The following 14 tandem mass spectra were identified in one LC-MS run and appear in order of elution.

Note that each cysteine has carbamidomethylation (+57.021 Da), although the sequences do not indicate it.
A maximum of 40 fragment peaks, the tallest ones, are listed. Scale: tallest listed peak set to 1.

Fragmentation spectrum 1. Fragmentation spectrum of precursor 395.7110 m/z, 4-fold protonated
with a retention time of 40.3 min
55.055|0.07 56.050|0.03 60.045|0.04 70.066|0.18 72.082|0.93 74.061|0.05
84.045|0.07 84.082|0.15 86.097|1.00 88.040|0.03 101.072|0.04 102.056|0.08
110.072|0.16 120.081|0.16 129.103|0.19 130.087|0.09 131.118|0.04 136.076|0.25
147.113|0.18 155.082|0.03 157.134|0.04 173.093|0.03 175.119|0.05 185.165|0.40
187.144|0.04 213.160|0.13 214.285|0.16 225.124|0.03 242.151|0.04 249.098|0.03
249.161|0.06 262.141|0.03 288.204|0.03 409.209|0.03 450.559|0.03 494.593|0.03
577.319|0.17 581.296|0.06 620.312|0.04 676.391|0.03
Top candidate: VIQHEAAHLTAFDK (fairly high)
Intensity explained: 75%
Bonds covered: 6 of 13
Stretches of unproven order: V1-I2, H4-L9, T10-A11
Assigned peaks: 147.11 is y_1, 74.06 is y_1++, 262.14 is y_2, 409.21 is y_3, 581.30 is y_5, 620.31 is y_11++, 213.16 is b_2, 129.10 is y_1-H2O, 130.09 is y_1-NH3, 185.17 is a_2, 155.08 is int. TA-H2O, 173.09 is int. TA, 242.15 is int. IQ, 72.08 is imm V, 84.05 is imm E-H2O, 84.08 is imm K-NH3, 86.10 is imm L/I, 88.04 is imm D, 101.07 is imm Q, 102.06 is imm E, 110.07 is imm H, 120.08 is imm F

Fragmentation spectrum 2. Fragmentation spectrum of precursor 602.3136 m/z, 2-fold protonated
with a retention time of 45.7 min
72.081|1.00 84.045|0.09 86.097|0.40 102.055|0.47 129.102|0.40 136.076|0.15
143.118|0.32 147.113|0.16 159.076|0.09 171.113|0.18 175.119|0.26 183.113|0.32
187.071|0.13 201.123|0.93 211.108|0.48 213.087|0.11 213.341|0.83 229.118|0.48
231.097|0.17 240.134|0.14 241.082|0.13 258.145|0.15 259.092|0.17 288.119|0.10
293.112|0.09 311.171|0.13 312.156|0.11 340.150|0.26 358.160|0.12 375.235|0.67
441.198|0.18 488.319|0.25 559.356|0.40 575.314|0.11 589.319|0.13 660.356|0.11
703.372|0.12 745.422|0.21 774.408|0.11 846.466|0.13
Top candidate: EVETGEAITVR (high)
Intensity explained: 64%
Bonds covered: 7 of 10
Stretches of unproven order: E1-V2, G5-E6, T9-V10
Assigned peaks: 175.12 is y_1, 375.24 is y_3, 488.32 is y_4, 559.36 is y_5, 745.42 is y_7, 846.47 is y_8, 229.12 is b_2, 358.16 is b_3, 211.11 is b_2-H2O, 340.15 is b_3-H2O, 441.20 is b_4-H2O, 102.06 is a_1, 201.12 is a_2, 159.08 is int. TG, 187.07 is int. GE, 213.09 is int. ET-H2O, 231.10 is int. ET, 288.12 is int. ETG, 72.08 is imm V, 84.05 is imm E-H2O, 86.10 is imm L/I
Apparently also in the isolation window: GLSATAQAESLR, 2+, precursor 602.32. Ions: 171.11 is b_2, 258.15 is b_3, 575.31 is y_5, 703.37 is y_6, 774.41 is y_7

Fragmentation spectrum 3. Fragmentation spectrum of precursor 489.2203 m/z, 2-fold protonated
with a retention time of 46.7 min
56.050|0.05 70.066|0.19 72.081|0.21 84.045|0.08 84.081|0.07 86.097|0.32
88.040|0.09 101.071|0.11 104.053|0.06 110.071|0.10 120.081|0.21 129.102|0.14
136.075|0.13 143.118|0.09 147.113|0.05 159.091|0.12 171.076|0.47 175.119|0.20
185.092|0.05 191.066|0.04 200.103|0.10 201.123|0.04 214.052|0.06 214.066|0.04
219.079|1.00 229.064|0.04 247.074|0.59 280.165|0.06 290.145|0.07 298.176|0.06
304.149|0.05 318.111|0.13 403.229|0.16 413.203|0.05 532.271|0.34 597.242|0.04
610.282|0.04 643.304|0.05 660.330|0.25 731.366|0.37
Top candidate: DMAQELDR (high)
Intensity explained: 63%
Bonds covered: 6 of 7
Stretches of unproven order: D1-M2
Assigned peaks: 175.12 is y_1, 290.15 is y_2, 403.23 is y_3, 532.27 is y_4, 660.33 is y_5, 731.37 is y_6, 247.07 is b_2, 318.11 is b_3, 643.30 is y_5-NH3, 229.06 is b_2-H2O, 88.04 is a_1, 219.08 is a_2, 200.10 is int. AQ, 84.05 is imm E-H2O, 86.10 is imm L/I, 101.07 is imm Q, 104.05 is imm M

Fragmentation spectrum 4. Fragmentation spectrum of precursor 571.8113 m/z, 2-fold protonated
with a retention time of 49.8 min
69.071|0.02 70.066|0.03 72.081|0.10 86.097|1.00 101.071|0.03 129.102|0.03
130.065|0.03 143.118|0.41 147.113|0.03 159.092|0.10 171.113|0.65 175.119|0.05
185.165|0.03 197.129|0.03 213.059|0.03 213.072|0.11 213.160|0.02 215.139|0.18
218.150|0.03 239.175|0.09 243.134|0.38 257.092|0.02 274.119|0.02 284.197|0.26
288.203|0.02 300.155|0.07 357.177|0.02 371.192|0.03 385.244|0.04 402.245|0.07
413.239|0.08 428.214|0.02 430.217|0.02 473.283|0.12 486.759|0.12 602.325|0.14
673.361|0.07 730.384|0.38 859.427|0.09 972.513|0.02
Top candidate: AVIEGAEANLR (high)
Intensity explained: 88%
Bonds covered: 9 of 10
Stretches of unproven order: A1-V2
Assigned peaks: 175.12 is y_1, 288.20 is y_2, 402.25 is y_3, 473.28 is y_4, 602.33 is y_5, 673.36 is y_6, 730.38 is y_7, 859.43 is y_8, 430.22 is y_8++, 972.51 is y_9, 486.76 is y_9++, 171.11 is b_2, 284.20 is b_3, 413.24 is b_4, 143.12 is a_2, 385.24 is a_4, 185.17 is int. VI-CO, 213.16 is int. VI, 215.14 is int. IE-CO, 243.13 is int. IE, 300.16 is int. IEG, 371.19 is int. IEGA, 428.21 is int. EANL, 72.08 is imm V, 86.10 is imm L/I

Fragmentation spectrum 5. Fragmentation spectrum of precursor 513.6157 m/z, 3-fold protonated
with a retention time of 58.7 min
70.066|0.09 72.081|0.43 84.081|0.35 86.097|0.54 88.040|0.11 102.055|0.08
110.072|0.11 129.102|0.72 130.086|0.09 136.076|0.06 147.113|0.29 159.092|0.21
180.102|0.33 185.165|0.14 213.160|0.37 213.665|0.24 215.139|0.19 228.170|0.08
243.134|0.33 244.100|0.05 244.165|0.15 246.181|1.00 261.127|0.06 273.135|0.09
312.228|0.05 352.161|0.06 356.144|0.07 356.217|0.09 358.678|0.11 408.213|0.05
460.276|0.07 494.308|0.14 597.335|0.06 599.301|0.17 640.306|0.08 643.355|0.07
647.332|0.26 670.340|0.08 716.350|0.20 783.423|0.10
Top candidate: KWQSLVEAHVDVK (fairly high)
Intensity explained: 65%
Bonds covered: 5 of 12
Stretches of unproven order: K1-L5, V6-A8, V10-D11
Assigned peaks: 147.11 is y_1, 246.18 is y_2, 460.28 is y_4, 597.34 is y_5, 643.36 is b_5, 647.33 is b_11++, 129.10 is y_1-H2O, 130.09 is y_1-NH3, 228.17 is y_2-H2O, 185.17 is int. LV-CO, 213.16 is int. LV, 352.16 is int. HVD, 72.08 is imm V, 84.08 is imm K-NH3, 86.10 is imm L/I, 88.04 is imm D, 102.06 is imm E, 110.07 is imm H, 159.09 is imm W

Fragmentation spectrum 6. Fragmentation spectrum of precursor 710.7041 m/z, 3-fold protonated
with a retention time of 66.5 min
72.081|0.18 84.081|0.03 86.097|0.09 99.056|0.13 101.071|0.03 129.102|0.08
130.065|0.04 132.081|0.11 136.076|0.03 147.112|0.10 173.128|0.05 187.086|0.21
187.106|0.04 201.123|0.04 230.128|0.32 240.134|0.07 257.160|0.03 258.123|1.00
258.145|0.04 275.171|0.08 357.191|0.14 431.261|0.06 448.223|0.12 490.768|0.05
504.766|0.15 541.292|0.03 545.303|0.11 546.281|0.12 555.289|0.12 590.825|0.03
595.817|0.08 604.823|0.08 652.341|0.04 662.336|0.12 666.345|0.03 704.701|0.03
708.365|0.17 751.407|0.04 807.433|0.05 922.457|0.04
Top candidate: AWVSKGHELTVDVYNGVQK (high)
Intensity explained: 82%
Bonds covered: 12 of 18
Stretches of unproven order: A1-W2, S4-E8, G16-V17
Assigned peaks: 147.11 is y_1, 275.17 is y_2, 431.26 is y_4, 545.30 is y_5, 708.37 is y_6, 807.43 is y_7, 922.46 is y_8, 258.12 is b_2, 357.19 is b_3, 448.22 is b_8++, 504.77 is b_9++, 555.29 is b_10++, 604.82 is b_11++, 662.34 is b_12++, 129.10 is y_1-H2O, 257.16 is y_2-H2O, 258.15 is y_2-NH3, 546.28 is b_10-H2O++, 595.82 is b_11-H2O++, 230.13 is a_2, 704.70 is parent-H2O+++, 173.13 is int. TV-CO, 187.11 is int. VS, 201.12 is int. TV, 72.08 is imm V, 84.08 is imm K-NH3, 86.10 is imm L/I, 101.07 is imm Q, 136.08 is imm Y

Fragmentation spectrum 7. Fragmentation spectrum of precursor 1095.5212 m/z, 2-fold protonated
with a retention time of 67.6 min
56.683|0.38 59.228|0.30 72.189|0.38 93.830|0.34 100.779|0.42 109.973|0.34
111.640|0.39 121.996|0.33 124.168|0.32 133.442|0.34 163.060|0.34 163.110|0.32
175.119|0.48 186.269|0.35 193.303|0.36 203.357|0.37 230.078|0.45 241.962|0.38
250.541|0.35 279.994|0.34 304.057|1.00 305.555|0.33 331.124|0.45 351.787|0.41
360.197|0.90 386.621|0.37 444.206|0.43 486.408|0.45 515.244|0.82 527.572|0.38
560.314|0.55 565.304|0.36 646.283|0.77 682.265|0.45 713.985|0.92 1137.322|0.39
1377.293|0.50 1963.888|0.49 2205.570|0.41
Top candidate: NDTLAMIGYGSQGHGQSLNAR (fairly high)
Intensity explained: 27%
Bonds covered: 8 of 20
Stretches of unproven order: N1-D2, I7-Q16, S17-L18, N19-A20
Assigned peaks: 175.12 is y_1, 360.20 is y_3, 560.31 is y_5, 230.08 is b_2, 331.12 is b_3, 444.21 is b_4, 515.24 is b_5, 646.28 is b_6

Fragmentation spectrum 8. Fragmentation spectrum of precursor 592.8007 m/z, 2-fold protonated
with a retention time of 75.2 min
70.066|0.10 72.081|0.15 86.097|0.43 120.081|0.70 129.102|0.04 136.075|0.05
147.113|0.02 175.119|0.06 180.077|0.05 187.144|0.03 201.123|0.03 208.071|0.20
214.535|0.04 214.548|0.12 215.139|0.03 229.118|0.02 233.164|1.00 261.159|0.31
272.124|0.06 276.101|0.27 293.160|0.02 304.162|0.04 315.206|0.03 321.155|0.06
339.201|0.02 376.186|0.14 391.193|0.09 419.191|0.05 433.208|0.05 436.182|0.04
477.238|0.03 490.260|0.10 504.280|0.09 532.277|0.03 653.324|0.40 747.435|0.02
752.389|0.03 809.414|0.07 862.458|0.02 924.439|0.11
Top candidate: FLDGVYVSER (high)
Intensity explained: 76%
Bonds covered: 8 of 9
Stretches of unproven order: F1-L2
Assigned peaks: 175.12 is y_1, 304.16 is y_2, 391.19 is y_3, 490.26 is y_4, 653.32 is y_5, 752.39 is y_6, 809.41 is y_7, 924.44 is y_8, 261.16 is b_2, 376.19 is b_3, 433.21 is b_4, 532.28 is b_5, 233.16 is a_2, 504.28 is a_5, 201.12 is int. LD-CO, 229.12 is int. LD, 272.12 is int. DGV, 72.08 is imm V, 86.10 is imm L/I, 120.08 is imm F, 136.08 is imm Y

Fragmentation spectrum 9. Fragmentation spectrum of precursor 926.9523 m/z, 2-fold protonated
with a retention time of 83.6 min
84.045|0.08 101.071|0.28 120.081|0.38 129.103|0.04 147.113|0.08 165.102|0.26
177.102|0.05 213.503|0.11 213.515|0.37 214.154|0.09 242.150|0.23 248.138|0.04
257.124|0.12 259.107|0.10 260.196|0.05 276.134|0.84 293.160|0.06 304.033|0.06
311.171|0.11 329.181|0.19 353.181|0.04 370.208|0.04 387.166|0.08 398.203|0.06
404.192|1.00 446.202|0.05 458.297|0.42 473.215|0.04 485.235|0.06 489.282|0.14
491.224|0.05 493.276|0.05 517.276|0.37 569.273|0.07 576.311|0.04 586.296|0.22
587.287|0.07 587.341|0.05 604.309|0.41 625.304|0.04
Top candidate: FQQLSPSDSEFEPTIK (high)
Intensity explained: 80%
Bonds covered: 8 of 15
Stretches of unproven order: F1-Q2, P6-F11, P13-T14
Assigned peaks: 147.11 is y_1, 260.20 is y_2, 458.30 is y_4, 587.34 is y_5, 625.30 is y_11++, 276.13 is b_2, 404.19 is b_3, 517.28 is b_4, 604.31 is b_5, 129.10 is y_1-H2O, 259.11 is b_2-NH3, 387.17 is b_3-NH3, 586.30 is b_5-H2O, 587.29 is b_5-NH3, 248.14 is a_2, 489.28 is a_4, 576.31 is a_5, 214.15 is int. QL-CO, 242.15 is int. QL, 257.12 is int. QQ, 311.17 is int. QLS-H2O, 329.18 is int. QLS, 370.21 is int. QQL, 84.05 is imm E-H2O, 101.07 is imm Q, 120.08 is imm F

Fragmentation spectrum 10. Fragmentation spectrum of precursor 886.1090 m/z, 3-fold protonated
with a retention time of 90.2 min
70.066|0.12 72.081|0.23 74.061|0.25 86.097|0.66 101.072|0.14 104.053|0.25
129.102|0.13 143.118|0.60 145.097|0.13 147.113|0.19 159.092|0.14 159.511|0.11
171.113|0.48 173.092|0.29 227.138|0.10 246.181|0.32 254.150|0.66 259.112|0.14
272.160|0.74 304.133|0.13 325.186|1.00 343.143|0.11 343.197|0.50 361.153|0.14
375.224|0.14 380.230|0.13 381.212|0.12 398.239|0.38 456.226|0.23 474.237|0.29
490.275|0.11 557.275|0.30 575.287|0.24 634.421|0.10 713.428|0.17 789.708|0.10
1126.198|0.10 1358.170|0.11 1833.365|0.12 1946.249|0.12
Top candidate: GLTAMTGTNAYIYQYHNPATLEVK (fairly high)
Intensity explained: 79%
Bonds covered: 8 of 23
Stretches of unproven order: G1-L2, G7-L21
Assigned peaks: 147.11 is y_1, 74.06 is y_1++, 246.18 is y_2, 375.22 is y_3, 171.11 is b_2, 272.16 is b_3, 343.20 is b_4, 474.24 is b_5, 575.29 is b_6, 129.10 is y_1-H2O, 254.15 is b_3-H2O, 325.19 is b_4-H2O, 456.23 is b_5-H2O, 557.28 is b_6-H2O, 143.12 is a_2, 145.10 is int. TA-CO, 173.09 is int. TA, 304.13 is int. TAM, 361.15 is int. AMTG, 70.07 is imm P, 72.08 is imm V, 86.10 is imm L/I, 101.07 is imm Q, 104.05 is imm M

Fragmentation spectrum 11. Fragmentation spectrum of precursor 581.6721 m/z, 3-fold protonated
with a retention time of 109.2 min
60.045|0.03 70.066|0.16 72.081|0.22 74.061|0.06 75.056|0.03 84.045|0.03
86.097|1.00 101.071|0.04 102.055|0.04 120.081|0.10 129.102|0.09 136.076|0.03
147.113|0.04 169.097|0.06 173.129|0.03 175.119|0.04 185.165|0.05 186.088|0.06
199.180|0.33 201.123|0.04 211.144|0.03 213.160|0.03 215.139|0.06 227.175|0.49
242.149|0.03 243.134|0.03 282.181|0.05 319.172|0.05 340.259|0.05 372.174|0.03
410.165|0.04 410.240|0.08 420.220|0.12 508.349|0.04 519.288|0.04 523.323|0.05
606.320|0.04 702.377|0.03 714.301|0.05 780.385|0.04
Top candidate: LLIPAIQLTSSSVTGSR (high)
Intensity explained: 84%
Bonds covered: 9 of 16
Stretches of unproven order: P4-A5, I6-T9, G15-S16
Assigned peaks: 175.12 is y_1, 319.17 is y_3, 420.22 is y_4, 519.29 is y_5, 606.32 is y_6, 780.39 is y_8, 702.38 is y_14++, 227.18 is b_2, 340.26 is b_3, 508.35 is b_5, 199.18 is a_2, 169.10 is int. PA, 173.13 is int. VT-CO, 201.12 is int. VT, 211.14 is int. IP, 215.14 is int. LT, 242.15 is int. IQ, 282.18 is int. IPA, 410.24 is int. PAIQ, 523.32 is int. PAIQL, 60.05 is imm S, 70.07 is imm P, 72.08 is imm V, 74.06 is imm T, 84.05 is imm Q-NH3, 86.10 is imm L/I, 101.07 is imm Q

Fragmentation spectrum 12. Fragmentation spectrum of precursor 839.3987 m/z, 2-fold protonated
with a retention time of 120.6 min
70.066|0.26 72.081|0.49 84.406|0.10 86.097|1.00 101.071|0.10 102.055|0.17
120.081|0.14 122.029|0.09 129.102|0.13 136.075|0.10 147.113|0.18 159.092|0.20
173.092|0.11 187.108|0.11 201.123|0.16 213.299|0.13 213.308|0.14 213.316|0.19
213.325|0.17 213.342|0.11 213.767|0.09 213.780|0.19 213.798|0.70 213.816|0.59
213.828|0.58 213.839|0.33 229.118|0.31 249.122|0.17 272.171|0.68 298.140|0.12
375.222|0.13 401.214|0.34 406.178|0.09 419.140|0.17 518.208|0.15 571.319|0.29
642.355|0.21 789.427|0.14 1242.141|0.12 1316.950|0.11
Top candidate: SSEDVEELFAGLEPR (high)
Intensity explained: 47%
Bonds covered: 7 of 14
Stretches of unproven order: S1-D4, E6-L8, G11-L12, P14-R15
Assigned peaks: 272.17 is y_2, 401.21 is y_3, 571.32 is y_5, 642.36 is y_6, 789.43 is y_7, 419.14 is b_4, 518.21 is b_5, 201.12 is int. VE-CO, 229.12 is int. VE, 70.07 is imm P, 72.08 is imm V, 86.10 is imm L/I, 102.06 is imm E, 120.08 is imm F

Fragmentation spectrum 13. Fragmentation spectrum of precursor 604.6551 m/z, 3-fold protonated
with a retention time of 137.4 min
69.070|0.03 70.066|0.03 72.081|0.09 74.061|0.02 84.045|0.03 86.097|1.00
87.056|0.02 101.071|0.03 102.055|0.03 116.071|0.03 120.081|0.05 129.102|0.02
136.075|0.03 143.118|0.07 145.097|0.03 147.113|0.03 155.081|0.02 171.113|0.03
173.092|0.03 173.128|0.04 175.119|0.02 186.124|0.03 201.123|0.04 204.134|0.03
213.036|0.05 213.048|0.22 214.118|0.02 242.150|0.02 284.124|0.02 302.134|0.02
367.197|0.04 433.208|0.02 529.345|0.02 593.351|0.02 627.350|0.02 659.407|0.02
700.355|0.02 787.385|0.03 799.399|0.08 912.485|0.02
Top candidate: ATEVLSDAIIGDFLYGK (high)
Intensity explained: 77%
Bonds covered: 9 of 16
Stretches of unproven order: A1-T2, V4-A8, G11-D12, F13-L14
Assigned peaks: 147.11 is y_1, 74.06 is y_1++, 204.13 is y_2, 367.20 is y_3, 627.35 is y_5, 799.40 is y_7, 912.49 is y_8, 173.09 is b_2, 302.13 is b_3, 787.39 is b_8, 129.10 is y_1-H2O, 186.12 is y_2-H2O, 155.08 is b_2-H2O, 284.12 is b_3-H2O, 145.10 is a_2, 143.12 is int. IG-CO, 171.11 is int. IG, 173.13 is int. LS-CO, 201.12 is int. LS, 433.21 is int. IGDF, 72.08 is imm V, 84.05 is imm E-H2O, 86.10 is imm L/I, 102.06 is imm E, 120.08 is imm F, 136.08 is imm Y

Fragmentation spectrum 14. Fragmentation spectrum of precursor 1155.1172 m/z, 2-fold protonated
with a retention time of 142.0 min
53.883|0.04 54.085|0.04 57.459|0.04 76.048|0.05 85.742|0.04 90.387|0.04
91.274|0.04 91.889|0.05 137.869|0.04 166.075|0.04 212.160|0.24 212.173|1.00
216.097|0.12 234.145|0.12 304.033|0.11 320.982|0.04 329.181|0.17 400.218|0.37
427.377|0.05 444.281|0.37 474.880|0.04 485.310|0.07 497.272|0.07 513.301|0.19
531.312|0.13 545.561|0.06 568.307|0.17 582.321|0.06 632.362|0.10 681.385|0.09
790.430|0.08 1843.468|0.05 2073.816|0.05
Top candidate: TNLAISVLDSYLTQSATSPLSK (fairly high)
Intensity explained: 44%
Bonds covered: 9 of 21
Stretches of unproven order: T1-N2, S6-Q14, S15-A16, P19-L20, S21-K22
Assigned peaks: 234.15 is y_2, 444.28 is y_4, 531.31 is y_5, 632.36 is y_6, 790.43 is y_8, 216.10 is b_2, 329.18 is b_3, 400.22 is b_4, 513.30 is b_5, 582.32 is b_6-H2O, 681.39 is b_7-H2O, 485.31 is a_5

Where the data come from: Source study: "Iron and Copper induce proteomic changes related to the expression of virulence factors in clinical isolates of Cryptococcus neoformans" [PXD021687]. Species: Cryptococcus neoformans VNI. Sample details: strain: clinical isolate 2807 (VNI); material: cytoplasmic protein extract of yeast cells; medium: minimal medium. Enzymatic digestion was performed using trypsin. The instrument was Q Exactive HF.